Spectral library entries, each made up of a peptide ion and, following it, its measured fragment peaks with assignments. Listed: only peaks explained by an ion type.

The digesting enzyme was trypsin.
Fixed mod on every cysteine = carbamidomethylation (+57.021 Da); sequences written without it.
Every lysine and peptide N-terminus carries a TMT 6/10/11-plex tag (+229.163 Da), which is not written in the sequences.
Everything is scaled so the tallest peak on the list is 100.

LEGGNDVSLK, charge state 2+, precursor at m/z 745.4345
    230.170(100.00) "tag ion"
    315.259(23.62) "a1"
    343.254(30.66) "b1"
    344.119(1.39) "GGND internal"
    359.249(1.35) "y1-NH3"
    376.275(45.32) "y1"
    444.301(11.37) "a2"
    472.296(29.68) "b2"
    489.359(18.05) "y2"
    529.318(5.46) "b3"
    558.341(1.10) "a4"
    558.383(1.10) "y3-H2O"
    576.391(32.15) "y3"
    586.337(5.77) "b4"
    657.451(1.14) "y4-H2O"
    672.385(3.38) "a5"
    675.459(32.40) "y4"
    700.382(7.07) "b5"
    736.429(6.55) "parent-H2O^2+"
    736.924(10.09) "parent-NH3^2+"
    790.486(5.72) "y5"
    798.383(1.50) "b6-NH3"
    815.408(59.57) "b6"
    886.483(2.09) "a7"
    904.525(2.74) "y6"
    914.476(12.65) "b7"
    961.550(3.54) "y7"
    983.498(4.45) "b8-H2O"
    1001.507(11.61) "b8"
    1018.571(11.84) "y8"
    1086.596(3.05) "a9"
    1096.580(2.65) "b9-H2O"
    1114.595(4.89) "b9"
    1129.604(2.71) "y9-H2O"
    1147.613(9.99) "y9"
Conf.: confident

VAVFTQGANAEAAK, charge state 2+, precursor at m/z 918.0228
    120.081(2.83) "Imm-F"
    171.112(1.26) "AV internal"
    186.087(1.84) "QG internal"
    212.103(1.28) "TQ-H2O internal"
    230.113(2.31) "TQ internal"
    230.170(100.00) "tag ion"
    243.108(1.27) "GAN internal"
    249.123(1.48) "FT internal"
    287.135(1.16) "TQG internal"
    301.243(33.86) "a1"
    314.145(1.09) "GANA internal"
    315.128(1.53) "NAE internal"
    329.238(56.35) "b1"
    372.280(10.77) "a2"
    376.275(41.04) "y1"
    377.182(1.23) "FTQ internal"
    400.275(85.60) "b2"
    419.229(1.26) "AVFT internal"
    447.312(27.34) "y2"
    471.348(14.65) "a3"
    499.343(66.80) "b3"
    518.349(34.30) "y3"
    618.415(7.81) "a4"
    629.383(3.20) "y4-H2O"
    646.411(29.37) "b4"
    647.389(13.24) "y4"
    718.428(14.43) "y5"
    719.460(2.90) "a5"
    729.450(4.74) "b5-H2O"
    747.458(14.56) "b5"
    815.444(2.90) "y6-NH3"
    832.470(12.05) "y6"
    847.520(3.26) "a6"
    857.505(4.04) "b6-H2O"
    875.516(11.33) "b6"
    903.505(5.98) "y7"
    909.019(1.60) "parent-H2O^2+"
    932.539(8.40) "b7"
    943.504(1.27) "y8-NH3"
    960.528(18.44) "y8"
    975.577(2.50) "a8"
    1003.574(5.87) "b8"
    1071.561(5.61) "y9-NH3"
    1088.588(7.64) "y9"
    1117.615(5.04) "b9"
    1171.619(1.16) "b10-NH3"
    1172.605(1.65) "y10-NH3"
    1188.644(3.02) "b10"
    1189.636(13.00) "y10"
    1300.673(1.47) "b11-NH3"
    1317.694(5.39) "b11"
    1319.678(2.09) "y11-NH3"
    1336.701(12.24) "y11"
    1388.727(2.82) "b12"
    1435.768(4.38) "y12"
    1489.778(1.71) "y13-NH3"
    1506.799(6.16) "y13"
Conf.: confident

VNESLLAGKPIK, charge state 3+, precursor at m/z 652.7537
    230.170(100.00) "tag ion"
    301.243(14.09) "a1"
    329.238(15.74) "b1"
    376.275(37.25) "y1"
    415.285(5.18) "a2"
    443.281(7.09) "b2"
    472.338(4.17) "y4^2+"
    489.359(3.12) "y2"
    500.848(9.67) "y5^2+"
    536.367(7.80) "y6^2+"
    544.328(5.10) "a3"
    572.322(10.52) "b3"
    586.411(55.25) "y3"
    592.909(7.30) "y7^2+"
    647.079(4.73) "parent-NH3^3+"
    659.355(12.38) "b4"
    685.922(22.16) "b9^2+"
    692.965(6.67) "y9^2+"
    744.442(4.34) "a5"
    772.438(14.69) "b5"
    790.986(3.96) "b11^2+"
    814.509(8.56) "y11^2+"
    815.009(10.17) "y11^2+ isotope"
    885.521(13.18) "b6"
    956.559(9.07) "b7"
    1000.688(6.26) "y5"
    1071.726(6.42) "y6"
Conf.: confident

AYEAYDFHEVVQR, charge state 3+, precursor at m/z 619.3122
    110.072(100.00) "Imm-H"
    112.087(4.47) "Imm-R-NH3"
    120.081(42.34) "Imm-F"
    136.076(53.70) "Imm-Y"
    158.092(4.03) "y1-NH3"
    175.119(27.37) "y1"
    200.139(2.88) "VQ-CO internal"
    201.123(5.32) "EV-CO internal"
    228.134(5.39) "VQ internal"
    229.118(4.89) "EV internal"
    230.170(67.62) "tag ion"
    239.114(5.27) "HE-CO internal"
    249.098(5.42) "HE-H2O internal"
    257.139(6.49) "FH-CO internal"
    267.108(8.69) "HE internal"
    273.212(5.88) "a1"
    279.098(6.14) "YD internal"
    285.135(17.05) "FH internal"
    286.151(11.46) "y2-NH3"
    301.207(18.91) "b1"
    303.177(6.14) "y2"
    350.133(3.42) "AYD internal"
    384.211(18.89) "y6^2+"
    402.246(11.72) "y3"
    414.178(4.46) "FHE internal"
    436.275(4.98) "a2"
    457.745(3.68) "y7^2+"
    464.270(16.58) "b2"
    465.242(3.44) "HEVV internal"
    501.314(37.49) "y4"
    565.316(7.23) "a3"
    593.312(48.36) "b3"
    612.346(8.62) "y5-H2O"
    630.357(59.96) "y5"
    636.355(3.64) "a4"
    664.350(39.31) "b4"
    678.304(3.57) "b9^2+"
    767.414(20.23) "y6"
    827.413(7.07) "b5"
    914.483(6.41) "y7"
    942.440(53.44) "b6"
    1029.506(4.67) "y8"
    1061.509(3.63) "a7"
    1089.503(13.24) "b7"
Conf.: confident

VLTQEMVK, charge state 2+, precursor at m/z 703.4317
    230.113(2.50) "TQ internal"
    230.170(100.00) "tag ion"
    240.097(1.42) "QE-H2O internal"
    258.108(1.98) "QE internal"
    301.243(31.38) "a1"
    329.238(53.00) "b1"
    359.155(2.89) "TQE internal"
    376.275(51.97) "y1"
    389.148(1.26) "QEM internal"
    414.326(4.46) "a2"
    442.322(24.29) "b2"
    472.240(2.10) "LTQE internal"
    475.343(17.01) "y2"
    490.196(1.40) "TQEM internal"
    515.375(2.10) "a3"
    525.359(3.09) "b3-H2O"
    543.370(14.94) "b3"
    606.383(17.68) "y3"
    643.431(2.89) "a4"
    653.415(2.70) "b4-H2O"
    671.427(9.40) "b4"
    694.420(4.30) "parent-H2O^2+"
    694.920(4.66) "parent-NH3^2+"
    717.413(1.88) "y4-H2O"
    735.426(13.45) "y4"
    772.472(4.78) "a5"
    800.468(24.57) "b5"
    846.462(4.77) "y5-NH3"
    863.486(7.63) "y5"
    903.515(2.06) "a6"
    931.508(14.47) "b6"
    964.530(12.98) "y6"
    1030.582(5.49) "b7"
    1059.595(2.33) "y7-H2O"
    1077.614(14.10) "y7"
Conf.: fairly confident